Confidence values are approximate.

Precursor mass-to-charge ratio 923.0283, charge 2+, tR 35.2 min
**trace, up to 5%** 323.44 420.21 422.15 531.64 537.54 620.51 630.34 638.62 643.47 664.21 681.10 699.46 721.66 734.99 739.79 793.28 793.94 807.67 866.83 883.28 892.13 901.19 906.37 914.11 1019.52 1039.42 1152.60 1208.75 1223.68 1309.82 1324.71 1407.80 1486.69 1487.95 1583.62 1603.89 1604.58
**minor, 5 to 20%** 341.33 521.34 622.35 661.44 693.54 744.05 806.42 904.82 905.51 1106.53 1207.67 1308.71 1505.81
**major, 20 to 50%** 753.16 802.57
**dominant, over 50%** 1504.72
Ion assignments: 521.34 is y5, 622.35 is y6 +T, 693.54 is y7 +A, 806.42 is y8 +L, 905.51 is y9 +V, 1019.52 is y10 +N, 1106.53 is y11 +S, 1207.67 is y12 +T, 1308.71 is y13 +T, 1504.72 is y15 +PV, 753.16 is y15++, 1603.89 is y16 +V, 802.57 is y16++, 341.33 is b3 +LKV, 1152.60 is b11, 1223.68 is b12 +A, 1324.71 is b13 +T, 744.05 is y15-H2O++, 914.11 is precursor-H2O++, 906.37 is y9 13C, 1208.75 is y12 13C, 1309.82 is y13 13C, 1505.81 is y15 13C
Top hit: LKVPVTTSNVLATTSASR
Estimated probability: 0.99
Mods: none | Theoretical neutral mass: 1844.0367 Da | Precursor mass error: +2.9 ppm | Share of listed intensity explained: 81% | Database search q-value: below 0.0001 | Residues the ladder does not order: L1-K2, P4-V5, T14-R18

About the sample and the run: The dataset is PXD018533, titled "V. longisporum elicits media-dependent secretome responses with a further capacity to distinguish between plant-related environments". Species: Verticillium longisporum. Recorded for this sample: strain: Vl43; material: culture supernatant (exoproteome); medium: simulated xylem medium; time: 4 days in test medium after 4 days pre-culture. Proteolysis: trypsin. Instrument: LTQ Orbitrap Velos; fragmentation: CID. Fragment m/z values are accurate only to about 0.5.